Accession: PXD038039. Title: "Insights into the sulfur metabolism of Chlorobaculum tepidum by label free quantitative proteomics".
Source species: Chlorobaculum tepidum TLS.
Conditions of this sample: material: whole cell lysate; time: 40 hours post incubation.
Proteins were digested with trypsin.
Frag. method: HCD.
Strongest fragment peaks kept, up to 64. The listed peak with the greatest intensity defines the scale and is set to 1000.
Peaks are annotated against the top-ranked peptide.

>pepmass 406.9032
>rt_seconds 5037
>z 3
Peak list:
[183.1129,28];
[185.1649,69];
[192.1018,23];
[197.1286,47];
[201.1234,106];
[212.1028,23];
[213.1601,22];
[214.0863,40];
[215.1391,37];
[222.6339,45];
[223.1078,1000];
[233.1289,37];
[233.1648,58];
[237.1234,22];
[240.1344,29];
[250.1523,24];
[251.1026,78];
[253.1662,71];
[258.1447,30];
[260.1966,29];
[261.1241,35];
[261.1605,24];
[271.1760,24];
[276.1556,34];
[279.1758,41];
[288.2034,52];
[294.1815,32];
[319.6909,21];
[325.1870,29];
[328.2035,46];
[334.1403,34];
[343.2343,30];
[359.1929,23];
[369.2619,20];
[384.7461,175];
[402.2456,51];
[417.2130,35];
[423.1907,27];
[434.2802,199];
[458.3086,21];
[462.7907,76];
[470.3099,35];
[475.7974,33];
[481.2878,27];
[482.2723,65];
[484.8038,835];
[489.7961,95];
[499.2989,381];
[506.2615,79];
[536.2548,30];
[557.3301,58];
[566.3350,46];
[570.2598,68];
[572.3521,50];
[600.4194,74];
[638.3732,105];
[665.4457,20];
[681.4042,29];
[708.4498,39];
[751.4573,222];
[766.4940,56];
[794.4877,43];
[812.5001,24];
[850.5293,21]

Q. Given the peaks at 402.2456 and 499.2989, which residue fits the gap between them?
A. The gap amounts to 97.0533; the matching residue is proline (P) at residue mass 97.0528.

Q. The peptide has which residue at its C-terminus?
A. R (arginine).

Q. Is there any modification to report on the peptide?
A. None.

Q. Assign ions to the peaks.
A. 288.2034 y2 +LR, 402.2456 y4 +GG, 499.2989 y5 +P, 250.1523 y5²⁺, 328.2035 y6²⁺ +R, 384.7461 y7²⁺ +I, 434.2802 y8²⁺ +V, 484.8038 y9²⁺ +T, 566.3350 y10²⁺ +Y, 251.1026 b2 +SY, 271.1760 y2-NH3, 482.2723 y5-NH3, 638.3732 y6-NH3, 319.6909 y6-NH3²⁺, 751.4573 y7-NH3, 850.5293 y8-NH3, 475.7974 y9-H2O²⁺, 557.3301 y10-H2O²⁺, 334.1403 b3-H2O, 223.1078 a2, 183.1129 int TV-H2O, 185.1649 int VI-CO, 201.1234 int TV, 212.1028 int PGG, 213.1601 int VI, 325.1870 int PGGL, 369.2619 int VIR, 470.3099 int TVIR

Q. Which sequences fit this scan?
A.
#1 SYTVIRPGGLR - 99%

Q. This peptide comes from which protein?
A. NAD(P)-binding domain-containing protein (CT2065, Q8KAU0), residues 156 to 166.